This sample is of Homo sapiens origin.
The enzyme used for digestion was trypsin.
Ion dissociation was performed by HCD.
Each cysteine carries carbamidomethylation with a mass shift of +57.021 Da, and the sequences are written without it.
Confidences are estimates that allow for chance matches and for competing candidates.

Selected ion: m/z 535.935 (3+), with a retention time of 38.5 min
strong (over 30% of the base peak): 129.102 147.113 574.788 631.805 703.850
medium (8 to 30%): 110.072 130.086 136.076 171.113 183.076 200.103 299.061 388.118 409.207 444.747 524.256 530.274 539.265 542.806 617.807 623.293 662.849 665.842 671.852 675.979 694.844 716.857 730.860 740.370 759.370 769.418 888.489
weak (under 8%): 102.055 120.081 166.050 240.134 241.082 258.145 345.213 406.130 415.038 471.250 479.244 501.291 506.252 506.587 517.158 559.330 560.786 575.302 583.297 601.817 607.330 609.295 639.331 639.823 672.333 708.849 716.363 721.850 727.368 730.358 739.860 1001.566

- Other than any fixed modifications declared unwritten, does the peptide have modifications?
  Yes; oxidation on M5.

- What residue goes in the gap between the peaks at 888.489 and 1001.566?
  A residue mass of 113.084, that of leucine or isoleucine (L/I), matches the observed gap of 113.077.

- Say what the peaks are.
  147.113 (y1); 559.330 (y4); 888.489 (y7); 444.747 (y7^2+); 1001.566 (y8); 501.291 (y8^2+); 639.331 (y10^2+); 703.850 (y11^2+); 200.103 (b2); 129.102 (y1-18); 130.086 (y1-17); 258.145 (y2-17); 607.330 (y10-64^2+); 671.852 (y11-64^2+); 694.844 (y11-18^2+); 759.370 (y12-17^2+); 183.076 (b2-17); 388.118 (internal EEM[Oxidation]-18); 406.130 (internal EEM[Oxidation]); 102.055 (E immonium)

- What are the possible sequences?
  AQEEM[Oxidation]ISELRQQK
Estimated confidence: 99%
Other possibilities: n/a

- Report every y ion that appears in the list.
  y1, y4, y7, y8, y10 and y11.

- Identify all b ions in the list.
  b2.